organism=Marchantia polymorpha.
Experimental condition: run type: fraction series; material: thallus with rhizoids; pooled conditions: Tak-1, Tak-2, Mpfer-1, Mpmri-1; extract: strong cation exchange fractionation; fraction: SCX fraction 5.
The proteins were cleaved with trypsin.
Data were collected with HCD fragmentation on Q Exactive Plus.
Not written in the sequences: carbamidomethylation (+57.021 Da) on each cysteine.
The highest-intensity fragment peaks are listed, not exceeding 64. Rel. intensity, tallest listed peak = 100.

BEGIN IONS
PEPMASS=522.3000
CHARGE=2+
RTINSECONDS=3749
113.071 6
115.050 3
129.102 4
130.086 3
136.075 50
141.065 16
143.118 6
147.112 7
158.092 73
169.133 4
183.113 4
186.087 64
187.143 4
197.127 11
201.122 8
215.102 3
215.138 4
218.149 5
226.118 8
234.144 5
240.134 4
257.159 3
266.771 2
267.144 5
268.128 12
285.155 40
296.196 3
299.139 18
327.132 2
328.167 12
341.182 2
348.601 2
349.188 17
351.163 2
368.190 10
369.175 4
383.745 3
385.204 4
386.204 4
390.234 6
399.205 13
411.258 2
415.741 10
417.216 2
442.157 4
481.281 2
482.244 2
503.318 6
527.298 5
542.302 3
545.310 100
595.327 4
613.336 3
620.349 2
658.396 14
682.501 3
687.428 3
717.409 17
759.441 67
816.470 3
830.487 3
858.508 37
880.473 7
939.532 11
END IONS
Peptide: NAVTIPVMAK (0.99)
Formula: C46H82N12O13S
Mass error: +0.9 ppm
Share of listed intensity explained: 68%
Bonds covered: 7 of 9
Observed mass: 1042.585 Da
Order not fixed by the main ion series: N1-A2, P6-V7
Annotated peaks: 129.102 = y1-H2O | 130.086 = y1-NH3 | 147.112 = y1 | 158.092 = a2 | 169.133 = int. PV-CO | 186.087 = b2 | 187.143 = int. TI-CO | 197.127 = int. PV | 201.122 = y2-NH3 | 215.138 = int. TI | 218.149 = y2 | 257.159 = a3 | 267.144 = b3-H2O | 268.128 = b3-NH3 | 285.155 = b3 | 328.167 = int. PVM | 349.188 = y3 | 368.190 = b4-H2O | 369.175 = b4-NH3 | 386.204 = b4 | 399.205 = int. PVMA | 411.258 = int. VTIP | 545.310 = y5 | 658.396 = y6 | 759.441 = y7 | 858.508 = y8
Looks chimeric with: YYDVLGVSK, 2+, precursor 522.27. Ions: 234.144 = y2 | 327.132 = b2 | 390.234 = y4 | 442.157 = b3 | 503.318 = y5 | 717.409 = y7 | 880.473 = y8